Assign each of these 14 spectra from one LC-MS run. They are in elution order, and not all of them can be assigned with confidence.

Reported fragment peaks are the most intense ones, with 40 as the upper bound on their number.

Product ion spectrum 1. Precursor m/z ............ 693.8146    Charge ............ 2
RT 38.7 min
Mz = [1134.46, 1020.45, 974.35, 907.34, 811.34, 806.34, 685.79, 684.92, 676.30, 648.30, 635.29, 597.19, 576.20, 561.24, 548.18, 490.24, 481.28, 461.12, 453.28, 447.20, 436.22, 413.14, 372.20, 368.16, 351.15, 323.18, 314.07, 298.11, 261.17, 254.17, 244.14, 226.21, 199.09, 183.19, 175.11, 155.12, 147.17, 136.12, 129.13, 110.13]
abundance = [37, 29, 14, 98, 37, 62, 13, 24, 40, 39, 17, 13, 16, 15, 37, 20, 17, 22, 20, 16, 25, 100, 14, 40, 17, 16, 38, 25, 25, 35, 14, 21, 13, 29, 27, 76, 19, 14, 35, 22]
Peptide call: (+26)-VGDDYYSATQNK
How sure: probable, 90%
Monoisotopic mass: 1385.6099 Da
Matched intensity: 46%
Cleavages seen: 9 of 11
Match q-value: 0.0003
Measured neutral mass: 1385.615 Da
Order taken from the database: V1-G2, T9-Q10
Fragment ions: {"147.17": "y(1)", "261.17": "y(2)", "490.24": "y(4)", "561.24": "y(5)", "648.30": "y(6)", "811.34": "y(7)", "974.35": "y(8)", "183.19": "b(2)", "298.11": "b(3)", "413.14": "b(4)", "576.20": "b(5)", "129.13": "y(1)-H2O", "244.14": "y(2)-NH3", "372.20": "y(3)-NH3", "155.12": "a(2)", "548.18": "a(5)", "684.92": "prec-H2O^2", "136.12": "imm Y"}

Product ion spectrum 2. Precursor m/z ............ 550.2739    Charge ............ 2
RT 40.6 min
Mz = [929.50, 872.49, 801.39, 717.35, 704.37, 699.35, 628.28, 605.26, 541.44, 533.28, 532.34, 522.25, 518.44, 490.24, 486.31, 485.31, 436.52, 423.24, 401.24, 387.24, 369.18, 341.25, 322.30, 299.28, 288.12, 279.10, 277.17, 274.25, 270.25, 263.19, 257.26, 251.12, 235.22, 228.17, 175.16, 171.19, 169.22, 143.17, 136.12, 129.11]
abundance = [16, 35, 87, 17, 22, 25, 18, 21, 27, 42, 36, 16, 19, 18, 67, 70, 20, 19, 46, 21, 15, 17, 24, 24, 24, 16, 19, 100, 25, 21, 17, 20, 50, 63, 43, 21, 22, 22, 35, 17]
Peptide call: LNAPVDEQ(deam)GR
How sure: probable, 95%
Monoisotopic mass: 1098.5306 Da
Matched intensity: 31%
Cleavages seen: 6 of 9
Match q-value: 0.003
Measured neutral mass: 1098.533 Da
Order taken from the database: L1-N2, E7-G9
Fragment ions: {"175.16": "y(1)", "490.24": "y(4)", "605.26": "y(5)", "704.37": "y(6)", "801.39": "y(7)", "401.24": "y(7)^2", "872.49": "y(8)", "228.17": "b(2)", "299.28": "b(3)", "541.44": "prec-H2O^2"}

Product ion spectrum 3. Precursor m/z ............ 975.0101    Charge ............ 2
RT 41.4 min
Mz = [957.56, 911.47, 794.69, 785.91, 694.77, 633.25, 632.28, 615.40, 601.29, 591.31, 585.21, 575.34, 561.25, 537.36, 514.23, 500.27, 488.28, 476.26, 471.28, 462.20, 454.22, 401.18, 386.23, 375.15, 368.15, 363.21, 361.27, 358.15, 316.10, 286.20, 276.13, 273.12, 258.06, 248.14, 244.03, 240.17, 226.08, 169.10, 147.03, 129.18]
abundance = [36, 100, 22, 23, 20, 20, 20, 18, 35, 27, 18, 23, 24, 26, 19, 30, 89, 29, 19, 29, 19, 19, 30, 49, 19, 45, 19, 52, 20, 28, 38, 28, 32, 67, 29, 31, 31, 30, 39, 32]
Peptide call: ISGAGIQESHVH(cam)DVTITK
How sure: outside chance, 20%
Next best: ISGAGIQESH(cam)VHDVTITK (outside chance, 15%)
Too few site-determining ions to place the modification firmly.
Measured neutral mass: 1948.006 Da
Fragment ions under the best match: {"147.03": "y(1)", "248.14": "y(2)", "361.27": "y(3)", "462.20": "y(4)", "561.25": "y(5)", "258.06": "b(3)", "386.23": "b(5)", "694.77": "b(13)^2", "368.15": "b(5)-H2O", "358.15": "a(5)", "471.28": "a(6)"}

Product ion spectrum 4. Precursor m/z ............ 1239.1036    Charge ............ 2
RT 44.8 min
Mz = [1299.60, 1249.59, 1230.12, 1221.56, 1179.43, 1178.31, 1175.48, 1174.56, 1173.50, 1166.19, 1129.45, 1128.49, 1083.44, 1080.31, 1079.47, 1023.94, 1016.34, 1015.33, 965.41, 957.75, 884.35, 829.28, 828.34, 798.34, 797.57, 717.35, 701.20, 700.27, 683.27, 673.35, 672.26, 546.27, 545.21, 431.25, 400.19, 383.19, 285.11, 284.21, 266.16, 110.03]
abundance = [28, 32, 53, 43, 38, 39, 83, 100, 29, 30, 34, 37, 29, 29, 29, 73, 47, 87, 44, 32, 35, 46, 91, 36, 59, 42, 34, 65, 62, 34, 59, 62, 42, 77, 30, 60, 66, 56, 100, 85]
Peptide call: ATVGYAHQHNVAVIMSNHDFHK as its M+1 isotope
How sure: probable, 90%
Next best: ATVGYAHQHNVAVIMSN(deam)HDFHK (outside chance, 10%)
The 1 Da shift has two readings: isotope or deamidation.
Monoisotopic mass: 2475.1866 Da
Matched intensity: 55%
Cleavages seen: 14 of 21
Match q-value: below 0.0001
Measured neutral mass: 2476.193 Da (M+1 peak)
Order taken from the database: A1-A6, V11-A12, H21-K22
Fragment ions under the best match: {"284.21": "y(2)", "431.25": "y(3)", "546.27": "y(4)", "683.27": "y(5)", "797.57": "y(6)", "884.35": "y(7)", "1015.33": "y(8)", "1128.49": "y(9)", "957.75": "y(16)^2", "700.27": "b(7)", "828.34": "b(8)", "965.41": "b(9)", "1079.47": "b(10)", "1249.59": "b(12)", "266.16": "y(2)-H2O", "545.21": "b(6)-H2O", "110.03": "imm H", "701.20": "b(7) isotope", "829.28": "b(8) isotope", "1016.34": "y(8) isotope"}

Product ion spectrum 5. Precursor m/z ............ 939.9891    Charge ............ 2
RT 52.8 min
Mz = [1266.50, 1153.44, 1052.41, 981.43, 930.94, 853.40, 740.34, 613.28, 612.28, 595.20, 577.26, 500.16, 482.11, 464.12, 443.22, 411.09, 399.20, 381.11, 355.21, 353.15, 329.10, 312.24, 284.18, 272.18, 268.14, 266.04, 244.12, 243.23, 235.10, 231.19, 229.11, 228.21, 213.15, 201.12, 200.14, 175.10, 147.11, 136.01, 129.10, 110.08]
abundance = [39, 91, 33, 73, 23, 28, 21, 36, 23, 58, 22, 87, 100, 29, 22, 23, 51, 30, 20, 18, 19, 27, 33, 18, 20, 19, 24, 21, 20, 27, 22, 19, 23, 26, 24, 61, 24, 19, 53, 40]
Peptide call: (+26)-EGADTLITAGAIQSNHVR
How sure: probable, 90%
Monoisotopic mass: 1877.9595 Da
Matched intensity: 67%
Cleavages seen: 13 of 17
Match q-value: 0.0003
Measured neutral mass: 1877.964 Da
Order taken from the database: E1-G2, G10-A11, S14-N15, H16-V17
Fragment ions: {"175.10": "y(1)", "411.09": "y(3)", "612.28": "y(5)", "740.34": "y(6)", "853.40": "y(7)", "981.43": "y(9)", "1052.41": "y(10)", "1153.44": "y(11)", "577.26": "y(11)^2", "1266.50": "y(12)", "213.15": "b(2)", "284.18": "b(3)", "399.20": "b(4)", "500.16": "b(5)", "613.28": "b(6)", "266.04": "b(3)-H2O", "381.11": "b(4)-H2O", "482.11": "b(5)-H2O", "595.20": "b(6)-H2O", "930.94": "prec-H2O^2", "110.08": "imm H"}

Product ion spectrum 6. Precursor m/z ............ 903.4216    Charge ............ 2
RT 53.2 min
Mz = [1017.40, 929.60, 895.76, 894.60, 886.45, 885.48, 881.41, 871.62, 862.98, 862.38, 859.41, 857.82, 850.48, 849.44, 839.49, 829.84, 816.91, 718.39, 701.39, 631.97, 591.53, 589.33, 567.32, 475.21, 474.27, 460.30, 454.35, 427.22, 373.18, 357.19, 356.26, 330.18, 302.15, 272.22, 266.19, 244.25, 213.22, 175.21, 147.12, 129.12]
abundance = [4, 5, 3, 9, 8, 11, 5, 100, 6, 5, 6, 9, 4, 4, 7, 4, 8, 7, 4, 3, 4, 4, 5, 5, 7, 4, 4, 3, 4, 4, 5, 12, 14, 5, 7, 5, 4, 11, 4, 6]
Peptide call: (+26)-M(ox)GVLTEVSNDEERER
How sure: probable, 85%
Monoisotopic mass: 1804.8261 Da
Matched intensity: 29%
Cleavages seen: 8 of 14
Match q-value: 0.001
Measured neutral mass: 1804.829 Da
Order taken from the database: M1-V3, L4-T5, V7-S8, N9-D10, R13-E14
Fragment ions: {"175.21": "y(1)", "460.30": "y(3)", "589.33": "y(4)", "718.39": "y(5)", "474.27": "y(7)^2", "567.32": "y(9)^2", "631.97": "y(10)^2", "330.18": "b(3)", "859.41": "b(8)", "701.39": "y(5)-NH3", "1017.40": "y(8)-NH3", "213.22": "b(2)-H2O", "302.15": "a(3)", "894.60": "prec-H2O^2"}

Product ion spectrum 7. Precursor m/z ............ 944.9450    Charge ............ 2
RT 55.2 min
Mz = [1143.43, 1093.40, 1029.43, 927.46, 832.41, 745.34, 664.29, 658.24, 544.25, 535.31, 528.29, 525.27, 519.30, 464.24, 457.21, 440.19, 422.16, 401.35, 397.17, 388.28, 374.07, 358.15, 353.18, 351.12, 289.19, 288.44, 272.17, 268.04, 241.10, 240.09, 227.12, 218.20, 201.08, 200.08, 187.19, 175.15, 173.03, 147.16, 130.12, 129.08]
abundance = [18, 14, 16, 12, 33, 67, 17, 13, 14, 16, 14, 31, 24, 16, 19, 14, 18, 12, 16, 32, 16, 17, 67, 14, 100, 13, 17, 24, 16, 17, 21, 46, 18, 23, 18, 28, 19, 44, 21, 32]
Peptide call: not identified
Measured neutral mass: 1887.875 Da

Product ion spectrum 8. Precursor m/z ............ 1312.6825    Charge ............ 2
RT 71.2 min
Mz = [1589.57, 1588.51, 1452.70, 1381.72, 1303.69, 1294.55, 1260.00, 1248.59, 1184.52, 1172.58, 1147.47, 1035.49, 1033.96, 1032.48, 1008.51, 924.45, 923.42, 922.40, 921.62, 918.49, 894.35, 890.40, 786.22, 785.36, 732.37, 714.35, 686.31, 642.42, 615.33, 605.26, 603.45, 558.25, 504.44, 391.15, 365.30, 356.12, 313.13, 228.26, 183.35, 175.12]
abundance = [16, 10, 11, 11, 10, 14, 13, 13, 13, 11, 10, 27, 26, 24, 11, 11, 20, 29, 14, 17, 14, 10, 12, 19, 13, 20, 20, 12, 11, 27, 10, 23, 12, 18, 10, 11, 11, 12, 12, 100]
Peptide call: KQVSDGVAHIHASFN(deam)NTIVTITDR
How sure: probable, 90%
Next best: KQVSDGVAHIHASFNN(deam)TIVTITDR (outside chance, 5%)
Too few site-determining ions to place the modification firmly.
Monoisotopic mass: 2623.3354 Da
Matched intensity: 74%
Cleavages seen: 18 of 23
Measured neutral mass: 2623.350 Da
Order taken from the database: S4-D5, T17-V19, T20-I21, T22-D23
Fragment ions under the best match: {"175.12": "y(1)", "391.15": "y(3)", "605.26": "y(5)", "918.49": "y(8)", "1032.48": "y(9)", "1147.47": "y(10)", "1294.55": "y(11)", "1381.72": "y(12)", "1452.70": "y(13)", "1033.96": "y(19)^2", "1184.52": "y(22)^2", "1248.59": "y(23)^2", "356.12": "b(3)", "558.25": "b(5)", "615.33": "b(6)", "714.35": "b(7)", "785.36": "b(8)", "922.40": "b(9)", "1035.49": "b(10)", "1172.58": "b(11)", "894.35": "a(9)", "686.31": "a(7) or y(6)-H2O", "1303.69": "prec-H2O^2", "786.22": "b(8) isotope", "923.42": "b(9) isotope"}

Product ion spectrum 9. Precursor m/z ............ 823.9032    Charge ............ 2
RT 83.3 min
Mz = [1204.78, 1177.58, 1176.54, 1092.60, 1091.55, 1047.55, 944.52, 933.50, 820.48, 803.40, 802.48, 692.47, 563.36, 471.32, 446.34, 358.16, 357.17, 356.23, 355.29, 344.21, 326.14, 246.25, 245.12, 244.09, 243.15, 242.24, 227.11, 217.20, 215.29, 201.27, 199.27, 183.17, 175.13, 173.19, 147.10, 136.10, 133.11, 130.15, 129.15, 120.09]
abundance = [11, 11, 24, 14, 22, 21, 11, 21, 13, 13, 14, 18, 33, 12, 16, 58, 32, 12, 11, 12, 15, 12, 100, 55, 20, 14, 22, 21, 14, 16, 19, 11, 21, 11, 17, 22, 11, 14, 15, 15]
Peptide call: DQ(deam)LLENLQEGMEVK
How sure: probable, 90%
Monoisotopic mass: 1645.7869 Da
Matched intensity: 54%
Cleavages seen: 10 of 13
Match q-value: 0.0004
Measured neutral mass: 1645.792 Da
Order taken from the database: D1-Q2, G10-E12
Fragment ions: {"147.10": "y(1)", "246.25": "y(2)", "563.36": "y(5)", "692.47": "y(6)", "820.48": "y(7)", "933.50": "y(8)", "1047.55": "y(9)", "1176.54": "y(10)", "245.12": "b(2)", "358.16": "b(3)", "471.32": "b(4)", "129.15": "y(1)-H2O", "357.17": "y(3)-H2O", "802.48": "y(7)-H2O", "227.11": "b(2)-H2O", "217.20": "a(2)", "1177.58": "y(10) isotope"}

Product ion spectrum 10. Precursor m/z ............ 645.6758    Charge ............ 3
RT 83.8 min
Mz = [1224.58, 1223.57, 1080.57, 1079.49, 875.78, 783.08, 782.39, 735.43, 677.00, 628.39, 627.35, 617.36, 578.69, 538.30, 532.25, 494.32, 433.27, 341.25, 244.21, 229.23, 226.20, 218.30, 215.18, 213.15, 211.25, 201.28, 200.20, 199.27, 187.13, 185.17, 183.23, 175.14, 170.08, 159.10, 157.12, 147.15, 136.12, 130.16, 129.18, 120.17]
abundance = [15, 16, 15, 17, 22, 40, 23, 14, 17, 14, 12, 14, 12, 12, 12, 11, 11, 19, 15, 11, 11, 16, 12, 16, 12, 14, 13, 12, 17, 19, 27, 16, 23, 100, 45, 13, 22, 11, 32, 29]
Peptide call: AIWPDKPEDFGALYLAK as its M+1 isotope
How sure: secure, 99%
Monoisotopic mass: 1932.9985 Da
Matched intensity: 50%
Cleavages seen: 7 of 16
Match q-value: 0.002
Measured neutral mass: 1934.006 Da (M+1 peak)
Order taken from the database: A1-I2, P4-K6, P7-F10, G11-L13, Y14-L15
Fragment ions: {"147.15": "y(1)", "218.30": "y(2)", "494.32": "y(4)", "735.43": "y(7)", "1223.57": "y(11)", "782.39": "y(14)^2", "875.78": "y(15)^2", "185.17": "b(2)", "129.18": "y(1)-H2O", "200.20": "y(2)-H2O", "157.12": "a(2)", "120.17": "imm F", "136.12": "imm Y", "159.10": "imm W", "1224.58": "y(11) isotope"}

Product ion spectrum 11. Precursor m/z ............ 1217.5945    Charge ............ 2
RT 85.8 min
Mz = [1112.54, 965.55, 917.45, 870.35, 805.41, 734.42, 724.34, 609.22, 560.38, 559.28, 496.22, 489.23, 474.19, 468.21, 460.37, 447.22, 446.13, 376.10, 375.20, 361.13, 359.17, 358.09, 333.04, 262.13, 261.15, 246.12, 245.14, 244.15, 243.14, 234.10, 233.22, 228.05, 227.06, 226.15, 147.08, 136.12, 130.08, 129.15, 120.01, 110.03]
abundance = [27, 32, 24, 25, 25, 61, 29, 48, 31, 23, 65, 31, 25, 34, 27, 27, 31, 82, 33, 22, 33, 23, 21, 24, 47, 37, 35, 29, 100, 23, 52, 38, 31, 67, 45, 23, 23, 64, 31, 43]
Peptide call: N(deam)GSVHIDASQVNVFC(cam)APYDLVK
How sure: favoured, 65%
Measured neutral mass: 2433.174 Da
Fragment ions: {"147.08": "y(1)", "246.12": "y(2)", "474.19": "y(4)", "734.42": "y(6)", "805.41": "y(7)", "965.55": "y(8)", "1112.54": "y(9)", "496.22": "b(5)", "609.22": "b(6)", "724.34": "b(7)", "129.15": "y(1)-H2O", "243.14": "b(3)-NH3", "468.21": "a(5)", "359.17": "b(4) or y(3)", "110.03": "imm H", "120.01": "imm F", "136.12": "imm Y"}

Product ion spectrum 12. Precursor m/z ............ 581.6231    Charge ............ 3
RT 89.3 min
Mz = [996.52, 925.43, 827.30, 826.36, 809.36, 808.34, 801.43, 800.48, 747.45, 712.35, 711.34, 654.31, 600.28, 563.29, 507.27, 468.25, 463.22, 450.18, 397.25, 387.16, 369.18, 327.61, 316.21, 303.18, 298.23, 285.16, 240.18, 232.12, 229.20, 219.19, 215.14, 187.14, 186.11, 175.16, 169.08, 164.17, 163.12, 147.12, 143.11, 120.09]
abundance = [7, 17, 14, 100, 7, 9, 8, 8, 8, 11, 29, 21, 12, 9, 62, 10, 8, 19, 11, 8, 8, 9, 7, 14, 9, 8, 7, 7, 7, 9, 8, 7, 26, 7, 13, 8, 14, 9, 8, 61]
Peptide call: ANVESVFAVN(deam)GFGFAGR
How sure: secure, 98%
Monoisotopic mass: 1741.8424 Da
Matched intensity: 77%
Cleavages seen: 12 of 16
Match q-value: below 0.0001
Measured neutral mass: 1741.847 Da
Order taken from the database: A1-N2, V3-V6
Fragment ions: {"175.16": "y(1)", "232.12": "y(2)", "303.18": "y(3)", "450.18": "y(4)", "507.27": "y(5)", "654.31": "y(6)", "327.61": "y(6)^2", "711.34": "y(7)", "826.36": "y(8)", "925.43": "y(9)", "463.22": "y(9)^2", "996.52": "y(10)", "186.11": "b(2)", "600.28": "b(6)", "215.14": "y(2)-NH3", "169.08": "b(2)-NH3", "397.25": "b(4)-NH3", "800.48": "b(8)-H2O", "801.43": "b(8)-NH3", "747.45": "b(15)-H2O^2 or b(7)", "120.09": "imm F", "712.35": "y(7) isotope", "827.30": "y(8) isotope"}

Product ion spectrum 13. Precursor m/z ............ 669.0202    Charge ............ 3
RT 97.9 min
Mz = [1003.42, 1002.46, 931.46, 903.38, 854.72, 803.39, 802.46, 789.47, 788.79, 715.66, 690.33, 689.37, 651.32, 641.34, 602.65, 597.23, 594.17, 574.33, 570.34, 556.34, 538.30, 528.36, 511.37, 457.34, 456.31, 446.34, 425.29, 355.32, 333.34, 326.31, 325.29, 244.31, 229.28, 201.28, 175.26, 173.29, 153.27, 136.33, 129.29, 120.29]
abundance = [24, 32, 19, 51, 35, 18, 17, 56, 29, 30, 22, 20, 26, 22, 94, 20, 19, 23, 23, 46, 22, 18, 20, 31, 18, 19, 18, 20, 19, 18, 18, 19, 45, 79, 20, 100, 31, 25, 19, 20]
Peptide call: TVPMFNEALAELN(deam)KISAR
How sure: secure, 99%
Monoisotopic mass: 2004.0350 Da
Matched intensity: 54%
Cleavages seen: 14 of 17
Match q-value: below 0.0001
Measured neutral mass: 2004.039 Da
Order taken from the database: T1-V2, A8-L9, S16-A17
Fragment ions: {"175.26": "y(1)", "333.34": "y(3)", "446.34": "y(4)", "574.33": "y(5)", "689.37": "y(6)", "802.46": "y(7)", "931.46": "y(8)", "1002.46": "y(9)", "594.17": "y(11)^2", "715.66": "y(13)^2", "788.79": "y(14)^2", "854.72": "y(15)^2", "903.38": "y(16)^2", "201.28": "b(2)", "690.33": "b(6)", "173.29": "a(2)", "602.65": "b(11)^2 or y(16)^3", "120.29": "imm F"}

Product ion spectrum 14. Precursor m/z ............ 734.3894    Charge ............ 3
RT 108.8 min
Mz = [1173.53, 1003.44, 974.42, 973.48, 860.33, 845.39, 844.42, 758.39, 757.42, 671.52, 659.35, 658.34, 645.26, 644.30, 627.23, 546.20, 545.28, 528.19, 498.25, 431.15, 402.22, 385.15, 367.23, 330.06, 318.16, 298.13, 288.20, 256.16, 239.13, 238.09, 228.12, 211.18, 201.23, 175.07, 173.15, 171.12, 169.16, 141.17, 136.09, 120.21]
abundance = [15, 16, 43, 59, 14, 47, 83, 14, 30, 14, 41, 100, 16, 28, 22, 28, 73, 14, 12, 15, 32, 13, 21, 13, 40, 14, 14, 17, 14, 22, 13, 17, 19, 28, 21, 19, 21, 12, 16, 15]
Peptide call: GLM(ox)LNVTDPASIESVLE(me)NIR
How sure: probable, 90%
Monoisotopic mass: 2200.1409 Da
Matched intensity: 71%
Cleavages seen: 13 of 19
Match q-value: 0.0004
Measured neutral mass: 2200.146 Da
Order taken from the database: G1-L2, N5-V6, T7-D8, P9-A10, S11-I12, L16-E17
Fragment ions: {"175.07": "y(1)", "288.20": "y(2)", "402.22": "y(3)", "658.34": "y(5)", "757.42": "y(6)", "844.42": "y(7)", "973.48": "y(8)", "1173.53": "y(10)", "671.52": "y(12)^2", "171.12": "b(2)", "318.16": "b(3)", "431.15": "b(4)", "644.30": "b(6)", "860.33": "b(8)", "385.15": "y(3)-NH3", "627.23": "b(6)-NH3", "528.19": "b(5)-NH3 or y(4)-NH3", "545.28": "y(4) or b(5)", "659.35": "y(5) isotope", "758.39": "y(6) isotope", "845.39": "y(7) isotope", "974.42": "y(8) isotope"}

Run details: The biological source of the sample is Salmonella phage SPN3US. Conditions of this sample: material: cells; medium: M9CA medium with glucose. Peptides were produced with trypsin as the protease. Source instrument: Orbitrap Fusion Lumos. MS2 resolution: low (0.5 m/z tolerance).